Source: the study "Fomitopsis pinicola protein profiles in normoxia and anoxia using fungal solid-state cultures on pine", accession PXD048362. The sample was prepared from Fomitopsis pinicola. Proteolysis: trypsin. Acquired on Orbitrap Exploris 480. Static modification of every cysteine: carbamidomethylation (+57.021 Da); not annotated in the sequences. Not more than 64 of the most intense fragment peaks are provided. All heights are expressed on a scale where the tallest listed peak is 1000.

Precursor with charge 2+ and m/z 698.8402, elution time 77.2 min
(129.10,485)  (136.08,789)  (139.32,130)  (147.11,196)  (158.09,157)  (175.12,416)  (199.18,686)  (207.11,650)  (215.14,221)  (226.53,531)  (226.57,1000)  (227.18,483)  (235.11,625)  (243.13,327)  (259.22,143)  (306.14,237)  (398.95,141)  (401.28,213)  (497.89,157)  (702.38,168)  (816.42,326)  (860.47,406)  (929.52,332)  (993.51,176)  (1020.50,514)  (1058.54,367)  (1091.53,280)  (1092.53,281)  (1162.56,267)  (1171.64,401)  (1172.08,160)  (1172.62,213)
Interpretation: AYAACCIADLLR
Estimated probability: 0.99
Chemical formula: C59H97N17O18S2; Monoisotopic mass: 1395.6639 Da; Share of listed intensity explained: 42%; Bonds covered: 6 of 11; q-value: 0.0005; Measured neutral mass: 1395.666 Da; Order taken from the database: A1-Y2, C6-D9
Ion assignments:
(129.10,485)(unknown)  (136.08,789)(immonium Y)  (139.32,130)(unknown)  (147.11,196)(unknown)  (158.09,157)(y1-NH3)  (175.12,416)(y1)  (199.18,686)(unknown)  (207.11,650)(a2)  (215.14,221)(unknown)  (226.53,531)(unknown)  (226.57,1000)(unknown)  (227.18,483)(unknown)  (235.11,625)(b2)  (243.13,327)(unknown)  (259.22,143)(unknown)  (306.14,237)(b3)  (398.95,141)(unknown)  (401.28,213)(y3)  (497.89,157)(unknown)  (702.38,168)(unknown)  (816.42,326)(unknown)  (860.47,406)(y7)  (929.52,332)(unknown)  (993.51,176)(unknown)  (1020.50,514)(y8)  (1058.54,367)(unknown)  (1091.53,280)(y9)  (1092.53,281)(y9+i)  (1162.56,267)(y10)  (1171.64,401)(unknown)  (1172.08,160)(unknown)  (1172.62,213)(unknown)
Another precursor seems to contribute: LILELNGEEVLR (2+), giving 227.18 b2 | 702.38 y6 | 816.42 y7 | 1058.54 y9 | 1171.64 y10